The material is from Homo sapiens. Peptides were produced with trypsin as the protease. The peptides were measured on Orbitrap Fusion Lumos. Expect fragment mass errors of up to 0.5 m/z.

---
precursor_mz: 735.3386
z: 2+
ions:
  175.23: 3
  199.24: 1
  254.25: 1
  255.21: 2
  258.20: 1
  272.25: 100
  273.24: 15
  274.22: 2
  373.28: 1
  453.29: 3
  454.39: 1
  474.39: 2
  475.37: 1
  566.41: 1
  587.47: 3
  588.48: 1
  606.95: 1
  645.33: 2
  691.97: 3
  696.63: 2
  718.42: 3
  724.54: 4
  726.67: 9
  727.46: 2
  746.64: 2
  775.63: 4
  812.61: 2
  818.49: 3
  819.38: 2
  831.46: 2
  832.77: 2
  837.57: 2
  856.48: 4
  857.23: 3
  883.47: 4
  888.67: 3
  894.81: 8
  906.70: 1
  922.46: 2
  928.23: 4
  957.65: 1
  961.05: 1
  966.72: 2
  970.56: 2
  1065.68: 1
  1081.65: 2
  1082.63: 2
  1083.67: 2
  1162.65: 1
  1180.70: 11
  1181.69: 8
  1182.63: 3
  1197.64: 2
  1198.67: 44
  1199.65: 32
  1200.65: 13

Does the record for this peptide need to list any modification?
Modifications to report: none.

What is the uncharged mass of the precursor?
Using (m/z − 1.00728) × 2, the mass is 1468.663 Da.

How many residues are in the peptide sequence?
13 residues in total.

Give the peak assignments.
{"y1": 175.23, "y2": 272.25, "y5": 587.47, "y5 isotope": 588.48, "a7": 718.42, "y6": 724.54, "precursor-H2O²⁺": 726.67, "y7": 837.57, "b8": 883.47, "b11-H2O": 1180.70, "b11-H2O isotope": 1181.69, "b11": 1198.67, "b11 isotope": 1199.65}

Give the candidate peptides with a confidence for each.
EGAMDELHSLDPR
ID confidence: almost certain

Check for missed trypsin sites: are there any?
It has none.

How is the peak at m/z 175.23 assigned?
m/z 175.23 is due to y1, that is, the last residue (R), charge 1+.

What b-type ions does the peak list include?
b8 and b11.